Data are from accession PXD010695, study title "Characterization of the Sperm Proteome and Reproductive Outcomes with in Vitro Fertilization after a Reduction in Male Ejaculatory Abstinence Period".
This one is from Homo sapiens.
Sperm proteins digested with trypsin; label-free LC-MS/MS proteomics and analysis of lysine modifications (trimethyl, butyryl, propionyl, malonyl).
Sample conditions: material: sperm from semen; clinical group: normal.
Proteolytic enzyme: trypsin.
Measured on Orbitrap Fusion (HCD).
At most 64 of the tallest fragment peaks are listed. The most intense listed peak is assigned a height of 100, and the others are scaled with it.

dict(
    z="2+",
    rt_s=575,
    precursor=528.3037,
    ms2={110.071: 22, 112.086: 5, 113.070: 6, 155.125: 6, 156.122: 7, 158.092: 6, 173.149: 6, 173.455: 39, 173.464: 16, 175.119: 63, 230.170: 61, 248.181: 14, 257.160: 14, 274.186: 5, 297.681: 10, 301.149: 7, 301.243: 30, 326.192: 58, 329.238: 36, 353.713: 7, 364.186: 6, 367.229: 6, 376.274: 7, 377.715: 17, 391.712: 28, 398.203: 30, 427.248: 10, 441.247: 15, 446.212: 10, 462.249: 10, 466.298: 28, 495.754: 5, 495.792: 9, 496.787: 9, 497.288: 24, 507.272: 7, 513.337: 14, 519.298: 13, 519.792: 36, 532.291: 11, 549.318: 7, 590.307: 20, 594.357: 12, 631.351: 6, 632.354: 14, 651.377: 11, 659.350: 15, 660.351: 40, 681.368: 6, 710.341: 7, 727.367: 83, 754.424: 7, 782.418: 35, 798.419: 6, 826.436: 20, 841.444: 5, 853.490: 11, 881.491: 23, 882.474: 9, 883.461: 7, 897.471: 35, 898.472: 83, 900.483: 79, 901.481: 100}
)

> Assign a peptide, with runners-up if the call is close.
[TMT6plex]-VHQGMVR
Probability correct: 99%

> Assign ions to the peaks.
immonium H (110.071), immonium R-17 (112.086), y1-17 (158.092), y1 (175.119), cleaved tag (230.170), y2-17 (257.160), y2 (274.186), a1 (301.243), b4(2+) (326.192), b1 (329.238), y6(2+) (364.186), b5(2+) (391.712), b6(2+) (441.247), y4 (462.249), b2 (466.298), prec-18(2+) (519.298), prec-17(2+) (519.792), y5 (590.307), b3 (594.357), b4 (651.377), y6-17 (710.341), y6 (727.367), a5 (754.424), b5 (782.418), a6 (853.490), b6 (881.491)

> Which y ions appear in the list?
y1, y2, y4, y5 and y6.